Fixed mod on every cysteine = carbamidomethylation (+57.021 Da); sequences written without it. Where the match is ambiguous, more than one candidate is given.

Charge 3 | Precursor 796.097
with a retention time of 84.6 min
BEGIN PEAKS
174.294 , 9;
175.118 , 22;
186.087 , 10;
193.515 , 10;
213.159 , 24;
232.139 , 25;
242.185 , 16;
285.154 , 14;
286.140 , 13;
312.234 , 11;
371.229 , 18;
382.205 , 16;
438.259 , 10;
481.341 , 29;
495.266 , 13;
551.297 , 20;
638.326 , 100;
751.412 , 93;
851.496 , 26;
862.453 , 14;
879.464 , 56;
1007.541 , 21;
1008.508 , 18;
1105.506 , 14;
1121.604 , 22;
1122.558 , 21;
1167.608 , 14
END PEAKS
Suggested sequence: LKEPVGQVLSDVNQQLSNYVR - probable, 90%
Elemental formula: C104H172N30O34 | Calculated mass: 2385.2652 Da | Matched intensity: 68% | Bond coverage: 9 of 20 | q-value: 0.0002 | Species: Streptococcus pneumoniae | Neutral mass: 2385.269 Da
Explained peaks: 638.326 = y5, 751.412 = y6, 879.464 = y7, 851.496 = b8, 213.159 = int. VL, 175.118 = y1, 1007.541 = y8, 551.297 = y4, 371.229 = b3, 242.185 = b2, 285.154 = int. VGQ, 862.453 = y7-NH3, 495.266 = y8-H2O^2, 186.087 = int. GQ

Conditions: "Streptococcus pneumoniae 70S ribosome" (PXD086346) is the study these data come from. Species sampled: Streptococcus pneumoniae TIGR4. The protease here was trypsin. Which instrument? Q Exactive HF.